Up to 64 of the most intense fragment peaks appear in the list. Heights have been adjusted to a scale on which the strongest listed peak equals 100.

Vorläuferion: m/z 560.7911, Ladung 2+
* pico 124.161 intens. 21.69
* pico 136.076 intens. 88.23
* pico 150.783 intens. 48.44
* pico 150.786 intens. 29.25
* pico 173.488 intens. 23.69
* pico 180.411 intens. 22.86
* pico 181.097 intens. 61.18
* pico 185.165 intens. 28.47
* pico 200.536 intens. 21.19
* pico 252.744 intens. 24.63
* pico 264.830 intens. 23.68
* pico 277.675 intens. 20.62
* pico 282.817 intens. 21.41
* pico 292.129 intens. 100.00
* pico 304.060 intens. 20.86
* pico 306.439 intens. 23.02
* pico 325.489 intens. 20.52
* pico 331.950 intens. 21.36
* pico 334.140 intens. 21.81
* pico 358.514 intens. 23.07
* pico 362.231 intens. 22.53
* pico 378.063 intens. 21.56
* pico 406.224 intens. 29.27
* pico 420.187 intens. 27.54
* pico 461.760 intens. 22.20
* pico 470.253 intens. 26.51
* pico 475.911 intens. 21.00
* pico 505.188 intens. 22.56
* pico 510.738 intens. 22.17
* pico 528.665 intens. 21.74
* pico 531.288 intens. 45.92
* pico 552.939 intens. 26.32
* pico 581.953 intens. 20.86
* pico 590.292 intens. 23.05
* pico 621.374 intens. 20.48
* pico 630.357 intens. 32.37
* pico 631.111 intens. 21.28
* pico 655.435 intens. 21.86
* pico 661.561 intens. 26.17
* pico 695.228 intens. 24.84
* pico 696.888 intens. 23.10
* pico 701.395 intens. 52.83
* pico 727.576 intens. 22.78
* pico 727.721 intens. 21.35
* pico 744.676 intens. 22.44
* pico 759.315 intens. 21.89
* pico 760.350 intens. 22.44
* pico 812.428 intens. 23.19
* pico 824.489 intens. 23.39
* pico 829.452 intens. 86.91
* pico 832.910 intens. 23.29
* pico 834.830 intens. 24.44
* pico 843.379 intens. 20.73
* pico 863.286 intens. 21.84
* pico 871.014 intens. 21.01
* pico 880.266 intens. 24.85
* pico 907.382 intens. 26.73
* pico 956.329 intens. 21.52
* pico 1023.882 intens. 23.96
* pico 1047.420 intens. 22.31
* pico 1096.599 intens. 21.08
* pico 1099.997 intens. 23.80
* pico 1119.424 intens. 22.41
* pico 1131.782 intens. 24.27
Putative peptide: YQQAVAAGQGK, fairly high, 90%
Calculated mass: 1119.5673 Da; Matched intensity: 27%; Cleavages seen: 4 of 10; Order not shown by the fragments: Y1-Q2, A6-K11
Fragment annotation:
* pico 124.161 intens. 21.69 <n/a>
* pico 136.076 intens. 88.23 <imm(Y)>
* pico 150.783 intens. 48.44 <n/a>
* pico 150.786 intens. 29.25 <n/a>
* pico 173.488 intens. 23.69 <n/a>
* pico 180.411 intens. 22.86 <n/a>
* pico 181.097 intens. 61.18 <n/a>
* pico 185.165 intens. 28.47 <n/a>
* pico 200.536 intens. 21.19 <n/a>
* pico 252.744 intens. 24.63 <n/a>
* pico 264.830 intens. 23.68 <n/a>
* pico 277.675 intens. 20.62 <n/a>
* pico 282.817 intens. 21.41 <n/a>
* pico 292.129 intens. 100.00 <b2>
* pico 304.060 intens. 20.86 <n/a>
* pico 306.439 intens. 23.02 <n/a>
* pico 325.489 intens. 20.52 <n/a>
* pico 331.950 intens. 21.36 <n/a>
* pico 334.140 intens. 21.81 <n/a>
* pico 358.514 intens. 23.07 <n/a>
* pico 362.231 intens. 22.53 <n/a>
* pico 378.063 intens. 21.56 <n/a>
* pico 406.224 intens. 29.27 <n/a>
* pico 420.187 intens. 27.54 <b3>
* pico 461.760 intens. 22.20 <n/a>
* pico 470.253 intens. 26.51 <n/a>
* pico 475.911 intens. 21.00 <n/a>
* pico 505.188 intens. 22.56 <n/a>
* pico 510.738 intens. 22.17 <n/a>
* pico 528.665 intens. 21.74 <n/a>
* pico 531.288 intens. 45.92 <y6>
* pico 552.939 intens. 26.32 <n/a>
* pico 581.953 intens. 20.86 <n/a>
* pico 590.292 intens. 23.05 <b5>
* pico 621.374 intens. 20.48 <n/a>
* pico 630.357 intens. 32.37 <y7>
* pico 631.111 intens. 21.28 <n/a>
* pico 655.435 intens. 21.86 <n/a>
* pico 661.561 intens. 26.17 <n/a>
* pico 695.228 intens. 24.84 <n/a>
* pico 696.888 intens. 23.10 <n/a>
* pico 701.395 intens. 52.83 <y8>
* pico 727.576 intens. 22.78 <n/a>
* pico 727.721 intens. 21.35 <n/a>
* pico 744.676 intens. 22.44 <n/a>
* pico 759.315 intens. 21.89 <n/a>
* pico 760.350 intens. 22.44 <n/a>
* pico 812.428 intens. 23.19 <y9-NH3>
* pico 824.489 intens. 23.39 <n/a>
* pico 829.452 intens. 86.91 <y9>
* pico 832.910 intens. 23.29 <n/a>
* pico 834.830 intens. 24.44 <n/a>
* pico 843.379 intens. 20.73 <n/a>
* pico 863.286 intens. 21.84 <n/a>
* pico 871.014 intens. 21.01 <n/a>
* pico 880.266 intens. 24.85 <n/a>
* pico 907.382 intens. 26.73 <n/a>
* pico 956.329 intens. 21.52 <n/a>
* pico 1023.882 intens. 23.96 <n/a>
* pico 1047.420 intens. 22.31 <n/a>
* pico 1096.599 intens. 21.08 <n/a>
* pico 1099.997 intens. 23.80 <n/a>
* pico 1119.424 intens. 22.41 <n/a>
* pico 1131.782 intens. 24.27 <n/a>

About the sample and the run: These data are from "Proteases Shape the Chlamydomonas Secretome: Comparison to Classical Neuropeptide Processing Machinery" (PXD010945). The biological source of the sample is Chlamydomonas reinhardtii. Experimental condition: material: soluble secretome of mating gametes; extract: SDS-PAGE gel slice, tryptic digest. Protease: trypsin. The mass spectrometer was Orbitrap Fusion.